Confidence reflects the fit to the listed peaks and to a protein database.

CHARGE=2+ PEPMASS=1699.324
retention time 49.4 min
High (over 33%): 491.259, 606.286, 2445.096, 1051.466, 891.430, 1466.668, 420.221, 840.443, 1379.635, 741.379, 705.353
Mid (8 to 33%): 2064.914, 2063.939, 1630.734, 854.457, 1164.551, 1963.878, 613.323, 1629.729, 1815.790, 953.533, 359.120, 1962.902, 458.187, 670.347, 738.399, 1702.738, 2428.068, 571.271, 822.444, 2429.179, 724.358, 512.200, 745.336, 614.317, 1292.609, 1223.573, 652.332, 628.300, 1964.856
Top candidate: VLVQDDLGLPNGLTFDAYSSQLC[Carbamidomethyl]WVDAGTSR
Posterior probability: 0.99
Mods: carbamidomethylation on C23
Chemical formula: C149H229N39O50S
Calculated mass: 3396.6296 Da
Explained intensity: 74%
Cleavages seen: 17 of 30
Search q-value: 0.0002
Observed mass: 3396.633 Da
Order not shown by the fragments: V1-D6, L7-G8, P10-L13, D16-A17, G28-R31
Assignments: int(QDD) at 359.120, y4 at 420.221, int(VQDD) at 458.187, y5 at 491.259, y6 at 606.286, b6-H2O at 652.332, b6 at 670.347, y7 at 705.353, b8-H2O at 822.444, b8 at 840.443, y8 at 891.430, b9 at 953.533, y9 at 1051.466, y10 at 1164.551, y11 at 1292.609, y12 at 1379.635, y13 at 1466.668, y14 at 1629.729, y14+i at 1630.734, y16 at 1815.790, y17 at 1962.902, y18 at 2063.939, y22-NH3 at 2428.068, y22 at 2445.096

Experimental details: The sample originates from Sus scrofa domesticus. Experimental condition: material: decellularized heart extracellular matrix hydrogel. Proteolytic enzyme: trypsin. Instrument used: Q Exactive HF. Fragmentation used: HCD.